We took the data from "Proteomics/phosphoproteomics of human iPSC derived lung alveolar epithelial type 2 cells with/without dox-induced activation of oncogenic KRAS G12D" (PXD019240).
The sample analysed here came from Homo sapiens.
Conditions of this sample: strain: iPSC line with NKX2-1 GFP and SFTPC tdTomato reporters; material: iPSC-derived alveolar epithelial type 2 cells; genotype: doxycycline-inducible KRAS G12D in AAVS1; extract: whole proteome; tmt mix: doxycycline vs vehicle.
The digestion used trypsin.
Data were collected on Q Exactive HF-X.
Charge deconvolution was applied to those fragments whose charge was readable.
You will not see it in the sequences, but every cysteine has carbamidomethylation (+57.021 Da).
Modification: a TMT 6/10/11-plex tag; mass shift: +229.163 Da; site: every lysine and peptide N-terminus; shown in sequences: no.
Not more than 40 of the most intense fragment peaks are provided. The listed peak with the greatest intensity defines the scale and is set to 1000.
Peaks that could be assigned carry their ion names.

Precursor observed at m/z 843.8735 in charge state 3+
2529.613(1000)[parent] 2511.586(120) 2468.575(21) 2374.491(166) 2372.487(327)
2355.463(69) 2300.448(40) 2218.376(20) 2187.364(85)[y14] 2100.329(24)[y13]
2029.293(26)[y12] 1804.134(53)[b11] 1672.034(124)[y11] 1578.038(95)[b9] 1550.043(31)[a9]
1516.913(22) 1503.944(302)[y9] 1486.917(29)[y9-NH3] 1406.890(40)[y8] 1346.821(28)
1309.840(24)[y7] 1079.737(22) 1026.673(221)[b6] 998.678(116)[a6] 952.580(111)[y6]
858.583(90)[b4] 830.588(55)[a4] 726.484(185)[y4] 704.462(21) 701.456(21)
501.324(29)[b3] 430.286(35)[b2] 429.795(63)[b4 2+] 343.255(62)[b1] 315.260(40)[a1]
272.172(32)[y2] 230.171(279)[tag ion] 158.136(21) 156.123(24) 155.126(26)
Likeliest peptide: LSAKPAPPKPEPKPR 99%
Elemental formula: C106[13C]16H205N25[15N]4O27 | Precursor mass error: +0.3 ppm | Share of listed intensity explained: 77% | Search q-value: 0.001 | Protein match: High mobility group nucleosome-binding domain-containing protein 3 (HMGN3, Q15651) | Protein positions: 30-44 | Organism: Homo sapiens | Measured neutral mass: 2528.599 Da